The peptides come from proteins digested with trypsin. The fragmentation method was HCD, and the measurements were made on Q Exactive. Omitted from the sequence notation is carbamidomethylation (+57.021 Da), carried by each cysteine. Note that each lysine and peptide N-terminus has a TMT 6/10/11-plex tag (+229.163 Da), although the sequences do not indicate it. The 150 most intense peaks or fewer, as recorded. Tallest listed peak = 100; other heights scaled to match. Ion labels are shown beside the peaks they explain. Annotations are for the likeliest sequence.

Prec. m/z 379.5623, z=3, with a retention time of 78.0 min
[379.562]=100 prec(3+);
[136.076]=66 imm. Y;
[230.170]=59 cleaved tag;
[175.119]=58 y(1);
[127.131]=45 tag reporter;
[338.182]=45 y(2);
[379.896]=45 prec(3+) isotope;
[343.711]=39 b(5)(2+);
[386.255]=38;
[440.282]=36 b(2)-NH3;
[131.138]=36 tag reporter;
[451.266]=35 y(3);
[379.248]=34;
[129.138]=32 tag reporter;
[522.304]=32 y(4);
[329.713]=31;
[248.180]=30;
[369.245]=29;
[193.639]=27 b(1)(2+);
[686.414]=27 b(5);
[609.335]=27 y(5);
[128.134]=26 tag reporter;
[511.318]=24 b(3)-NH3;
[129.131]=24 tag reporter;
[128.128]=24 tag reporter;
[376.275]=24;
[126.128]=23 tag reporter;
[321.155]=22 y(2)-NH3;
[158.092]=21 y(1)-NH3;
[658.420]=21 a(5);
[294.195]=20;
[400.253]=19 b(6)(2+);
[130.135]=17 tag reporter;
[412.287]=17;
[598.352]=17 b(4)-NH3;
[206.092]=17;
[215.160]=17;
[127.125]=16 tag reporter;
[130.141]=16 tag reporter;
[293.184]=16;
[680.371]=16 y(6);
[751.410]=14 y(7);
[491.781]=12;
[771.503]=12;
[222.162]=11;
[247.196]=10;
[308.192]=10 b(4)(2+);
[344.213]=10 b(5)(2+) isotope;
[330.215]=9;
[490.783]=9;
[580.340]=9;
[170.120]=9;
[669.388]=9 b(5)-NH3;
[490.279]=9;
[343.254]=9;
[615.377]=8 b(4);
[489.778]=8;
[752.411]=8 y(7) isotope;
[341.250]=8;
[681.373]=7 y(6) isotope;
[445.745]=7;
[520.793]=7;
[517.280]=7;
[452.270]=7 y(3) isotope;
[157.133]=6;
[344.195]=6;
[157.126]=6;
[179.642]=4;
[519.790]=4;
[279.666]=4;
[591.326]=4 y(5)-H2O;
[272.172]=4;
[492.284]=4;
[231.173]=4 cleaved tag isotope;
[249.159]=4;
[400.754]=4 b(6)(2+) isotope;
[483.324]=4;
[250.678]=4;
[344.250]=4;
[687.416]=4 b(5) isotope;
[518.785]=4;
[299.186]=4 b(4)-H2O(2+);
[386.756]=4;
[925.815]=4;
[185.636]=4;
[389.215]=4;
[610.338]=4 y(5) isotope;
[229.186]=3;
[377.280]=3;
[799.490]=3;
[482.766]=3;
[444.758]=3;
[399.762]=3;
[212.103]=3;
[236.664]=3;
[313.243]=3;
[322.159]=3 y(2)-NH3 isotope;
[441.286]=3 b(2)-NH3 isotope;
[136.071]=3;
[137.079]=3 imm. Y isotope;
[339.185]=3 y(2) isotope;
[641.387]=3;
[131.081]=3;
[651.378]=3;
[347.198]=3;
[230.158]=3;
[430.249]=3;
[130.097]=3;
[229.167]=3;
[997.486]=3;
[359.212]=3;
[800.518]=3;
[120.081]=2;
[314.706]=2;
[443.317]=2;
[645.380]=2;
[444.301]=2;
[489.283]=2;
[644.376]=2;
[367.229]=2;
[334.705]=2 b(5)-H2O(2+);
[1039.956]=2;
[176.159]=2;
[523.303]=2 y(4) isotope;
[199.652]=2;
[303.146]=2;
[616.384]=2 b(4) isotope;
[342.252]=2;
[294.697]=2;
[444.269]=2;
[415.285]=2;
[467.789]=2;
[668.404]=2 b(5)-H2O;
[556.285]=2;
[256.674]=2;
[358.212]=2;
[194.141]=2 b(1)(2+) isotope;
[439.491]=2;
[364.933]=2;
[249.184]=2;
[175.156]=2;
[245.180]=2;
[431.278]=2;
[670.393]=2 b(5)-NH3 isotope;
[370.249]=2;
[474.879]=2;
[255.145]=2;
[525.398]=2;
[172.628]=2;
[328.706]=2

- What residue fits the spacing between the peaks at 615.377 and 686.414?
  It works out to 71.037, which fits alanine (A) (residue mass 71.037).

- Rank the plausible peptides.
  RAASAIYR - secure, 99%

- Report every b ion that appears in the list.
  b1, b4, b5 and b6.

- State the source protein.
  Isoform 1 of RNA-binding protein Raly (RALY, Q9UKM9-2), residues 103 to 110.